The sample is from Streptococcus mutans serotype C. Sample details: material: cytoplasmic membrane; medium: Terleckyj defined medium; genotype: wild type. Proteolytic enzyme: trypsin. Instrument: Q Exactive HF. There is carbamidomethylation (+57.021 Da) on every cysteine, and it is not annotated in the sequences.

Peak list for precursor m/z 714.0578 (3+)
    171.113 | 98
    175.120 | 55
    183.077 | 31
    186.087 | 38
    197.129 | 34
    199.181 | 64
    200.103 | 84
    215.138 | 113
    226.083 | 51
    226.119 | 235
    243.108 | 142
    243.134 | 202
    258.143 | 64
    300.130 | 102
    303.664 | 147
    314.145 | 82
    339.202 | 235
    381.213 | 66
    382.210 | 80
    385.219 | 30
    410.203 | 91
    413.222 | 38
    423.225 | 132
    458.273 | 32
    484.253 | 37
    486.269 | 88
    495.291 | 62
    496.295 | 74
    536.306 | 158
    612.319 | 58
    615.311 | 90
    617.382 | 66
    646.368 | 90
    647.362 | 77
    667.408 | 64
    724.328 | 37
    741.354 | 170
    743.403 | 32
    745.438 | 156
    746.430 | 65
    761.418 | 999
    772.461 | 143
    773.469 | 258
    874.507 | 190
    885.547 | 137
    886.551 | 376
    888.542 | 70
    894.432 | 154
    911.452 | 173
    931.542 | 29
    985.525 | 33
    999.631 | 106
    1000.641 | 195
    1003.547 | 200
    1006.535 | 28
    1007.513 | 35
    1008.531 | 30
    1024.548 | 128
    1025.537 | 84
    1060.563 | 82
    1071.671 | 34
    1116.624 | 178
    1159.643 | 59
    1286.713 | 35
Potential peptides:
* NQGIAQELGIIEIPQLFEK 99%
Modifications: none; Calculated monoisotopic mass: 2139.1576 Da; Error: -2.8 ppm; Matched intensity: 62%; Termini: one end was not made by the enzyme
Peak labels:
    171.113 | 98 GI internal
    175.120 | 55 none
    183.077 | 31 none
    186.087 | 38 QG internal
    197.129 | 34 none
    199.181 | 64 none
    200.103 | 84 AQ internal
    215.138 | 113 EL-CO internal
    226.083 | 51 b2-NH3
    226.119 | 235 PQ internal
    243.108 | 142 b2
    243.134 | 202 EL internal
    258.143 | 64 y2-H2O
    300.130 | 102 b3
    303.664 | 147 none
    314.145 | 82 none
    339.202 | 235 IPQ internal
    381.213 | 66 y6 2+
    382.210 | 80 none
    385.219 | 30 a4
    410.203 | 91 none
    413.222 | 38 b4
    423.225 | 132 y3
    458.273 | 32 none
    484.253 | 37 b5
    486.269 | 88 PQLF internal
    495.291 | 62 none
    496.295 | 74 none
    536.306 | 158 y4
    612.319 | 58 b6
    615.311 | 90 PQLFE internal
    617.382 | 66 none
    646.368 | 90 y5-H2O
    647.362 | 77 none
    667.408 | 64 none
    724.328 | 37 b7-NH3
    741.354 | 170 b7
    743.403 | 32 y6-H2O
    745.438 | 156 none
    746.430 | 65 none
    761.418 | 999 y6
    772.461 | 143 none
    773.469 | 258 none
    874.507 | 190 y7
    885.547 | 137 none
    886.551 | 376 none
    888.542 | 70 none
    894.432 | 154 b9-NH3
    911.452 | 173 b9
    931.542 | 29 none
    985.525 | 33 y8-H2O
    999.631 | 106 none
    1000.641 | 195 none
    1003.547 | 200 y8
    1006.535 | 28 b10-H2O
    1007.513 | 35 b10-NH3
    1008.531 | 30 none
    1024.548 | 128 b10
    1025.537 | 84 none
    1060.563 | 82 none
    1071.671 | 34 none
    1116.624 | 178 y9
    1159.643 | 59 none
    1286.713 | 35 y11